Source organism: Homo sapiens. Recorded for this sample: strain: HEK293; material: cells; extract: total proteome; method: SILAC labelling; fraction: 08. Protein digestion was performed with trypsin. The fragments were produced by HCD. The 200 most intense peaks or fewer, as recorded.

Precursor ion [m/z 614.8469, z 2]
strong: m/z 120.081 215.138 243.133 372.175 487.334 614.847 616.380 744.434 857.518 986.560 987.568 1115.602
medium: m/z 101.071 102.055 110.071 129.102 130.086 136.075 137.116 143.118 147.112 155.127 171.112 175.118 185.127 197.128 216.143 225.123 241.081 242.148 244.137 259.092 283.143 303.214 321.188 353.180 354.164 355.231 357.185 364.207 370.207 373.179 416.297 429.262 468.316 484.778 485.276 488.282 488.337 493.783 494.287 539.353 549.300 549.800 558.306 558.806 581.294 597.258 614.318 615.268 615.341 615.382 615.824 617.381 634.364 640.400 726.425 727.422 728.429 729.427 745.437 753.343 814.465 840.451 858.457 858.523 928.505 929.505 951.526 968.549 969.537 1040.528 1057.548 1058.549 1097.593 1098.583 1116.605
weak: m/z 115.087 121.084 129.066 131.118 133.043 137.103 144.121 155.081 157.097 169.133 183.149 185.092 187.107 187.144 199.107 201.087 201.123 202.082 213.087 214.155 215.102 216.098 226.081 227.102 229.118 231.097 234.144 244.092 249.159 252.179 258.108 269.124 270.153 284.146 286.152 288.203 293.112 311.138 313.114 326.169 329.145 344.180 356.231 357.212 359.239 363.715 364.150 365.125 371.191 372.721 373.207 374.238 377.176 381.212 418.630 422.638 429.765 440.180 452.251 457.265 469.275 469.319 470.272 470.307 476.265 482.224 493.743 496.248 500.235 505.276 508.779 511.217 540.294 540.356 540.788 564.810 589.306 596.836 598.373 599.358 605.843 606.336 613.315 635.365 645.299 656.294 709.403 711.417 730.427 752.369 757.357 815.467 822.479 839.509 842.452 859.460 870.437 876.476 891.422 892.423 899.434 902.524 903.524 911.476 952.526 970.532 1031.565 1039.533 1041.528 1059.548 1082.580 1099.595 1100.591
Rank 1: IEELQEALRK
Assignment confidence: near certain, 99%
PTMs: none | Monoisotopic mass: 1227.6823 Da | Share of listed intensity explained: 58% | Bonds covered: 8 of 9 | Protein: Protein Hook homolog 3 (HOOK3, Q86VS8) | Residues: 583-592 | Protein's organism: Homo sapiens | Order taken from the database: Q5-E6
Ions assigned:
147.112  y1
303.214  y2
416.297  y3
487.334  y4
744.434  y6
372.721  y6++
857.518  y7
429.262  y7++
986.560  y8
493.783  y8++
1115.602  y9
558.306  y9++
243.133  b2
372.175  b3
1082.580  b9
129.102  y1-H2O
130.086  y1-NH3
469.319  y4-H2O
470.307  y4-NH3
726.425  y6-H2O
363.715  y6-H2O++
364.207  y6-NH3++
839.509  y7-H2O
968.549  y8-H2O
969.537  y8-NH3
484.778  y8-H2O++
1097.593  y9-H2O
1098.583  y9-NH3
549.300  y9-H2O++
225.123  b2-H2O
354.164  b3-H2O
215.138  a2
344.180  a3
605.843  prec-H2O++
606.336  prec-NH3++
614.847  prec++
185.127  internal AL
201.087  internal EA
214.155  internal LQ-CO
231.097  internal EE-CO
241.081  internal EE-H2O
242.148  internal LQ
258.108  internal QE
259.092  internal EE
329.145  internal QEA
353.180  internal ELQ-H2O
371.191  internal ELQ
470.272  internal EALR
500.235  internal EELQ
101.071  immonium Q
102.055  immonium E
216.143  a2 13C
244.137  b2 13C
373.179  b3 13C
429.765  y7++ 13C
485.276  y8-H2O++ 13C
488.337  y4 13C
494.287  y8++ 13C
549.800  y9-H2O++ 13C
558.806  y9++ 13C
745.437  y6 13C
858.523  y7 13C
970.532  y8-NH3 13C
987.568  y8 13C
1099.595  y9-NH3 13C
1116.605  y9 13C